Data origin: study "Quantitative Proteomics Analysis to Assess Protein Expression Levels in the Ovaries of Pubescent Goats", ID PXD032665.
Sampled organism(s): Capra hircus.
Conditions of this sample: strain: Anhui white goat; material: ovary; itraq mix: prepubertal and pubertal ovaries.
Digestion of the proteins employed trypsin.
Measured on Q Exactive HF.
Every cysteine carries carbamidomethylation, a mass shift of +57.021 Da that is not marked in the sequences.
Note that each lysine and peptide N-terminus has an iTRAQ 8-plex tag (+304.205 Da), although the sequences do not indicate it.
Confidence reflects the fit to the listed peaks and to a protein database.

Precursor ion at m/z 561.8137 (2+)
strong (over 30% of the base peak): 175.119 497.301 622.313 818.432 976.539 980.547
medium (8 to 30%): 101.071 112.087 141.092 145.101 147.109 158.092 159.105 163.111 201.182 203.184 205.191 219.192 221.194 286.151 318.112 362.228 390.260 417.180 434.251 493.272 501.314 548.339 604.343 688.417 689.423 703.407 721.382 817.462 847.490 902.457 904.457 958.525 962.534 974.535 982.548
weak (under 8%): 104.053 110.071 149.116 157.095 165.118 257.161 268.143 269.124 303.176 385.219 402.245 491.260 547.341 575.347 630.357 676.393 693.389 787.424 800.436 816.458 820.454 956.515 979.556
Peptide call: GMEVVQR
Probability: 99%
Mods: only the fixed ones
Theoretical neutral mass: 1121.6170 Da
Intensity explained: 31%
Cleavages seen: 6 of 6
Observed mass: 1121.613 Da
Order not fixed by the main ion series: none
Ions assigned: 101.071 -> Q immonium, 104.053 -> M immonium, 112.087 -> R-NH3 immonium, 158.092 -> y1-NH3+, 175.119 -> y1+, 286.151 -> y2-NH3+, 303.176 -> y2+, 362.228 -> b1+, 385.219 -> y3-NH3+, 402.245 -> y3+, 493.272 -> b2+, 501.314 -> y4+, 622.313 -> b3+, 630.357 -> y5+, 693.389 -> a4+, 721.382 -> b4+, 820.454 -> b5+